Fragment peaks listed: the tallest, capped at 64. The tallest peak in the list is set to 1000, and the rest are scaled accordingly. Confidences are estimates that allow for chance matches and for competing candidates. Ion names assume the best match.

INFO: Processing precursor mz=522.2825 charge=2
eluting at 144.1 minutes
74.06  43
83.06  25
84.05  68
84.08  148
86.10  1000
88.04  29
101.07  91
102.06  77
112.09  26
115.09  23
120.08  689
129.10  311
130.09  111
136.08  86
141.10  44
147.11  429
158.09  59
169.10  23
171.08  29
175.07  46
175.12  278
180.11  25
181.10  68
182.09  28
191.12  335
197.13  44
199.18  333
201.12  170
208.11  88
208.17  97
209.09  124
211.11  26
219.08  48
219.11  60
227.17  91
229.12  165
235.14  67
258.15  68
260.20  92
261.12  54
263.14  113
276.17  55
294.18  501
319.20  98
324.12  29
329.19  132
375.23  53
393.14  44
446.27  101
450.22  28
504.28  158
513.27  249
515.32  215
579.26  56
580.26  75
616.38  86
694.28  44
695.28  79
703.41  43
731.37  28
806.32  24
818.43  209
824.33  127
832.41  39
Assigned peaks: 84.05 -> immonium Q-NH3; 86.10 -> immonium L/I; 88.04 -> immonium D; 101.07 -> a1; 112.09 -> immonium R-NH3; 158.09 -> y1-NH3; 175.12 -> y1; 208.11 -> b2-H2O; 209.09 -> b2-NH3; 258.15 -> internal SGI; 324.12 -> b3-NH3; 375.23 -> y3; 446.27 -> y4; 513.27 -> prec-H2O++; 616.38 -> y6; 703.41 -> y7; 818.43 -> y8
Assignment: QPDSGIASIR
Match confidence: 99%
Lower-ranked matches: none found
PTMs: none; Error: +9.3 ppm; Bonds covered: 6 of 9; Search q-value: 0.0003; Measured neutral mass: 1042.550 Da; Residues whose order the peaks leave open: Q1-P2, G5-I6, S8-I9

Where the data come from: The origin of the sample is Felis catus. Recorded for this sample: material: brain tissue; health: healthy. The digesting enzyme was trypsin. Acquisition: HCD on Q Exactive HF.